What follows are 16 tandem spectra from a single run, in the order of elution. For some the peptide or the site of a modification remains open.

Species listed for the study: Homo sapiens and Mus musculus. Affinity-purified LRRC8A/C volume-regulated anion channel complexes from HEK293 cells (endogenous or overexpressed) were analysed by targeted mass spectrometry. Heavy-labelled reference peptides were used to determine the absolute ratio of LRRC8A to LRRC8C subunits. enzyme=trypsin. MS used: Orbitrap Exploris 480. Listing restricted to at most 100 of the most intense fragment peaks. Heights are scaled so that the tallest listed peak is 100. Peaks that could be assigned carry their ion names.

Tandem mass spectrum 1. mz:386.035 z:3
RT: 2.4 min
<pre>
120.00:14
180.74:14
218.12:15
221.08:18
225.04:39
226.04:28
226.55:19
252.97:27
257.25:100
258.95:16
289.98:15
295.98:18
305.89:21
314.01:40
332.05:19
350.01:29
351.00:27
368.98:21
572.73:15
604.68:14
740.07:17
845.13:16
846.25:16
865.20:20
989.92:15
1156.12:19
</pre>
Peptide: not identified

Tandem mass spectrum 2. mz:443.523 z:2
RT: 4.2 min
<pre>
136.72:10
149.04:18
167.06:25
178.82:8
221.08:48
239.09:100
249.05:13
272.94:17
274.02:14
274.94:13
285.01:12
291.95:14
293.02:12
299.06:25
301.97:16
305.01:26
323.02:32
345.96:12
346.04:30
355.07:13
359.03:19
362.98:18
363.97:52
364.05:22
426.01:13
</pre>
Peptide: no peptide assigned

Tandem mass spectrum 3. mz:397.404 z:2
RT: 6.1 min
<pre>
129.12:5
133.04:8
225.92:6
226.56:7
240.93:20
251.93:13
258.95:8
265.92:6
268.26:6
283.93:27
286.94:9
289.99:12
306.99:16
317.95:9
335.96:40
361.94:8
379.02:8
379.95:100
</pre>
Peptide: none found

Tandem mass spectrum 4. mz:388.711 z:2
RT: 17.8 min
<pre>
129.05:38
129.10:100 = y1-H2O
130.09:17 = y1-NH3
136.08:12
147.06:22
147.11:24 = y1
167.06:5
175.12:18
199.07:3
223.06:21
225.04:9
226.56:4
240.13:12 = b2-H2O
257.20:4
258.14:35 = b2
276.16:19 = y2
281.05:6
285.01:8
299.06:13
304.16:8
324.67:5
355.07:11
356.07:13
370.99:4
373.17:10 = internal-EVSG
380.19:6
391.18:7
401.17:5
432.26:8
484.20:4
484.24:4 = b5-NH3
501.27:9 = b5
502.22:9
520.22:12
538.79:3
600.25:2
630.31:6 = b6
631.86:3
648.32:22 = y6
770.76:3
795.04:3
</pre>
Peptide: KEVSGEK, very weak / KGSDLEK, very weak / KTAAEEK, very weak

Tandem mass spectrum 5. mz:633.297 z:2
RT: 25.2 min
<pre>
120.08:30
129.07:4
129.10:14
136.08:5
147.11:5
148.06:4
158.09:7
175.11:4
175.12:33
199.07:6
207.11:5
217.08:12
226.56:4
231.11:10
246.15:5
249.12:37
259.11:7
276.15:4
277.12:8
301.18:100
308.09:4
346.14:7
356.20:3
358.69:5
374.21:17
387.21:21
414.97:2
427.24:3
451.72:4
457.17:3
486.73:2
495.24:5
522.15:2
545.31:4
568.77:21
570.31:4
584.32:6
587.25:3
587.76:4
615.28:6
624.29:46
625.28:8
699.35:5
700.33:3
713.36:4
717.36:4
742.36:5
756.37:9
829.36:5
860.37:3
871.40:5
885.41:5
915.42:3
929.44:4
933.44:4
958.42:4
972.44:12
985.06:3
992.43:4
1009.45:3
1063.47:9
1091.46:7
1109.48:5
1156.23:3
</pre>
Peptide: unidentified

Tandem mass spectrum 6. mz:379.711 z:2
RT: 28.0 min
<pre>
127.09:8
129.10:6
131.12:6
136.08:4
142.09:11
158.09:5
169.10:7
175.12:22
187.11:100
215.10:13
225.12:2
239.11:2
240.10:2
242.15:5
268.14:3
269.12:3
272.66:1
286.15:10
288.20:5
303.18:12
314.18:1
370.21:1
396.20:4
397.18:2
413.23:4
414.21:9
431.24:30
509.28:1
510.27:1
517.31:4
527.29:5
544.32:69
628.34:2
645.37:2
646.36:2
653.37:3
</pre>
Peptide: no peptide assigned

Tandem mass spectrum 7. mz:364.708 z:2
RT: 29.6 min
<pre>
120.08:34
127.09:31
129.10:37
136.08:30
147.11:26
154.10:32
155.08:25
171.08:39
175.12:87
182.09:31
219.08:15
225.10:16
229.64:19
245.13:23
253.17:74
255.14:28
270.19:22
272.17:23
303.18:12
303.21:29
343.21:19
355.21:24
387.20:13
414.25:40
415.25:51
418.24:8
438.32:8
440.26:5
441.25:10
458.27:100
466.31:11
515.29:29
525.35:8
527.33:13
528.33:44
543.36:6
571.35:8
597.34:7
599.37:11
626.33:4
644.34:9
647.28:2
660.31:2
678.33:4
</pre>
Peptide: no reliable match

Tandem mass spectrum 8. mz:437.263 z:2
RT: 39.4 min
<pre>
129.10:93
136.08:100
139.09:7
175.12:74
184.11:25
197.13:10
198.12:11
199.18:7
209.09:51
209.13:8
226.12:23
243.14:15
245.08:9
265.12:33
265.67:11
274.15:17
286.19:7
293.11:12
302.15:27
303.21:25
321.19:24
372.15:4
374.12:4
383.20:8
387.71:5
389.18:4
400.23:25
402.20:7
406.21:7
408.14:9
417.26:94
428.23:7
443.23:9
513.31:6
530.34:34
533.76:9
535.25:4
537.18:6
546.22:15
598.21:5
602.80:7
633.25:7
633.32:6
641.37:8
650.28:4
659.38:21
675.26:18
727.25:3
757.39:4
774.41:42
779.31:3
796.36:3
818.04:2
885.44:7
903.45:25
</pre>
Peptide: no reliable match
Seems to contain ions of: NKYEDEINKR, 3+, precursor 436.89. Ions: y1 175.12, b2 243.14, y2 303.21, b3 406.21, y3 417.26, y4 530.34, b4 535.25, b5 650.28, y5 659.38, y6 774.41, y7 903.45

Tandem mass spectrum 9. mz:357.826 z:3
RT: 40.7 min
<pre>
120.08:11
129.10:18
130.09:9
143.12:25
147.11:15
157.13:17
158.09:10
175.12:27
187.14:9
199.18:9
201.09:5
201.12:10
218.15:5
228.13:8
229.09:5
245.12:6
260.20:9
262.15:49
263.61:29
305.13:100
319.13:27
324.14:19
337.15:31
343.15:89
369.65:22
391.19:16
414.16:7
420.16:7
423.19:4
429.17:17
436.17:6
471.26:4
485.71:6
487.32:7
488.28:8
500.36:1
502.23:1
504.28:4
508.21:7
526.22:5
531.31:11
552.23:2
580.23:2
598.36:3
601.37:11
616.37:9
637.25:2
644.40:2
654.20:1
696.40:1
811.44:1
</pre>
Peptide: none found

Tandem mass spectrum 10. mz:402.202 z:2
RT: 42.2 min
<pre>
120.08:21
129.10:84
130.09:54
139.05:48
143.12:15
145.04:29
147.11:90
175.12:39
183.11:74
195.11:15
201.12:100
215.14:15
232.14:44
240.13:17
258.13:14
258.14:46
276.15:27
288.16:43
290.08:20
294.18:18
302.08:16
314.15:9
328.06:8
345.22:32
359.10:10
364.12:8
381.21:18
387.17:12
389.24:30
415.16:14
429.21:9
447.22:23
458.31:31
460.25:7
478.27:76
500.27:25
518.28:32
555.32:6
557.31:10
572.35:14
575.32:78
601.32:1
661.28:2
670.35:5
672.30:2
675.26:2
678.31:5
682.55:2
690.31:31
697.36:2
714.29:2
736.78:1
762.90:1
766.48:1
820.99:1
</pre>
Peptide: no confident match

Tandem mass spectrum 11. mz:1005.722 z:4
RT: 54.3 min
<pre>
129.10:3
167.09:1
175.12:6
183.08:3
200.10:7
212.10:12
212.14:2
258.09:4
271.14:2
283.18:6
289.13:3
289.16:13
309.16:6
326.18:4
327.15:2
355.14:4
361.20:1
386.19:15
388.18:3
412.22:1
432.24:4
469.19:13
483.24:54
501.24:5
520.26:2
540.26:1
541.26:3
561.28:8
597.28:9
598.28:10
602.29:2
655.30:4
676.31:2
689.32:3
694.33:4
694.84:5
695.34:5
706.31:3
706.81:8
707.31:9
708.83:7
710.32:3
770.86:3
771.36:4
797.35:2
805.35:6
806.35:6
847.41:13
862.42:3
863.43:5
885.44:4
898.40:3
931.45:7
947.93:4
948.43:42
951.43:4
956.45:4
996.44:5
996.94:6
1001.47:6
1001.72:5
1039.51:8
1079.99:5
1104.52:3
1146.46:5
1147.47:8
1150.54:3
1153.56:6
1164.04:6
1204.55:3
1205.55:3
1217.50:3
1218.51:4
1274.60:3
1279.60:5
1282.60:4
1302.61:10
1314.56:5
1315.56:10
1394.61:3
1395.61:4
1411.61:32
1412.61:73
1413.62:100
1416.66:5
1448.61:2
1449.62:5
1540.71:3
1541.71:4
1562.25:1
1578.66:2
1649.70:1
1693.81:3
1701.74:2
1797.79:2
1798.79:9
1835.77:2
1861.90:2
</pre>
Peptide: unidentified
Seems to contain ions of: GGPPC(cam)KPPAPEDEDEAWR, 2+, precursor 1004.44. Ions: y1 175.12, b3 212.10, b4 309.16, y2 361.20, y3 432.24, b5 469.19, y4 561.28, b6 597.28, y5 676.31, b7 694.33, y6 805.35, b9 862.42, y9 1146.46, y10 1217.50, y11 1314.56, y12 1411.61

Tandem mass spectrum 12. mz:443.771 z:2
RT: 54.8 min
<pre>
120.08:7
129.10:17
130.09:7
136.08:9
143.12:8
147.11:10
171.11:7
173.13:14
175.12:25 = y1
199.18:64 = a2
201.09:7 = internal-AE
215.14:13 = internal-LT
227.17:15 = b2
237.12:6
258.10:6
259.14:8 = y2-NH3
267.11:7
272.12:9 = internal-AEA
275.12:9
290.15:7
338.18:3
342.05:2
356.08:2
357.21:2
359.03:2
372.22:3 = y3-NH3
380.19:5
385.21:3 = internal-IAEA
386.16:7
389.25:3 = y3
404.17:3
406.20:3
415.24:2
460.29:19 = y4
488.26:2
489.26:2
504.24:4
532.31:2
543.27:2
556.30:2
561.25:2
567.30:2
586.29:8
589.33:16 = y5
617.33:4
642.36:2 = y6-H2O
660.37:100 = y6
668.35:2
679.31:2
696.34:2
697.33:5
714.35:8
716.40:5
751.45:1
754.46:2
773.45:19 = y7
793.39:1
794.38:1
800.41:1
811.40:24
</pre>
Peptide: IIAEALTR, strong
PTMs: none
Elemental formula: C39H71N11O12
Explained intensity: 57%
Bond coverage: 6 of 7
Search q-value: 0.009

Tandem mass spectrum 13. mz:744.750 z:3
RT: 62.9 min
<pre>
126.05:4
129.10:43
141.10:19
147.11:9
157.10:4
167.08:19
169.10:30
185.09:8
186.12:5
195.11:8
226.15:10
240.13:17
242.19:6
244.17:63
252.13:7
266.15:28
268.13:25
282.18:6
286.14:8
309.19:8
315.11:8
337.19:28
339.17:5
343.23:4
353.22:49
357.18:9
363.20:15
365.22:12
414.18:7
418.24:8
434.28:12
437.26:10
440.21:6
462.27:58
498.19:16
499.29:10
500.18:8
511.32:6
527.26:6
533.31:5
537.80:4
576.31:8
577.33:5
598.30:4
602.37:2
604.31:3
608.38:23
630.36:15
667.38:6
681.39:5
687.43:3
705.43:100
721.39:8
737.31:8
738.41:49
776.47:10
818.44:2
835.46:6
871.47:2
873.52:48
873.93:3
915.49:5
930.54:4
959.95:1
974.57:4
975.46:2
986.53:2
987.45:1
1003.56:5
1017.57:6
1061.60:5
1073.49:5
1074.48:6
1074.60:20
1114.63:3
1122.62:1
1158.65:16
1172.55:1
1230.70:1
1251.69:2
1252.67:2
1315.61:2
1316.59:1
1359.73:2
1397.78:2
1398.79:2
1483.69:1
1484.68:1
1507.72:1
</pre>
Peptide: no peptide assigned

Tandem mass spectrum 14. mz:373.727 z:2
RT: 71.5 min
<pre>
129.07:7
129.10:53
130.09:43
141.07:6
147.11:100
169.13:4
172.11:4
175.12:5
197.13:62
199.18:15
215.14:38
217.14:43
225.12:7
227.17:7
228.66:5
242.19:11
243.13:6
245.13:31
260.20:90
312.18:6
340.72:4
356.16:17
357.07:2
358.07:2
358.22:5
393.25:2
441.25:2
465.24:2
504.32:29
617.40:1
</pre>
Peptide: unknown

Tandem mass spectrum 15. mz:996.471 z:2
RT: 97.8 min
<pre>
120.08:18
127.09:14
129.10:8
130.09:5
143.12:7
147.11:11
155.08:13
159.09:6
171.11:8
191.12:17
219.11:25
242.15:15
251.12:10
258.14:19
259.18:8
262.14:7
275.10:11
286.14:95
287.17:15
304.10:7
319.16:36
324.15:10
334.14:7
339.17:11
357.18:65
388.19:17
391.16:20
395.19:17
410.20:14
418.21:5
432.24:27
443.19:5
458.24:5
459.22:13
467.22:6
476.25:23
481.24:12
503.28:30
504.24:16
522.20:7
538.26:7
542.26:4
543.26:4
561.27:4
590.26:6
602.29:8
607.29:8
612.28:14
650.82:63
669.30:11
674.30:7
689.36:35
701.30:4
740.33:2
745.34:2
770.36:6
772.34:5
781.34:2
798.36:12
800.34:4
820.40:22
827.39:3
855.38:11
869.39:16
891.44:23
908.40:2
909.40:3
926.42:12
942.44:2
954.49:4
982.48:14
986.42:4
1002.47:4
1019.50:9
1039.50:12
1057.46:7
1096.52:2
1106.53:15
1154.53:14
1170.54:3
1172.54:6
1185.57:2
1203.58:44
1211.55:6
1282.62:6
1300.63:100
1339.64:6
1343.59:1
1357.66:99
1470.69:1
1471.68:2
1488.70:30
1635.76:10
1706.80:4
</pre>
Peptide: none found
Seems to contain ions of: NGIAFMGPPSQAMWALGDK, 2+, precursor 995.98. Ions: y1 147.11, y2 262.14, y3 319.16, y4 432.24, y5 503.28, y6 689.36, y7 820.40, y8 891.44, y9 1019.50, y10 1106.53, y11 1203.58, y12 1300.63, y13 1357.66, y14 1488.70, y15 1635.76, y16 1706.80

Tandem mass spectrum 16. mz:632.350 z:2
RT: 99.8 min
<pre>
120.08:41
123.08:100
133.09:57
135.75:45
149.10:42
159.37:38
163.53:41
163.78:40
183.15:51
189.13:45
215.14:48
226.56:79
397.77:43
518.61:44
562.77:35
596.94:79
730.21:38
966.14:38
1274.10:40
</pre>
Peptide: unassigned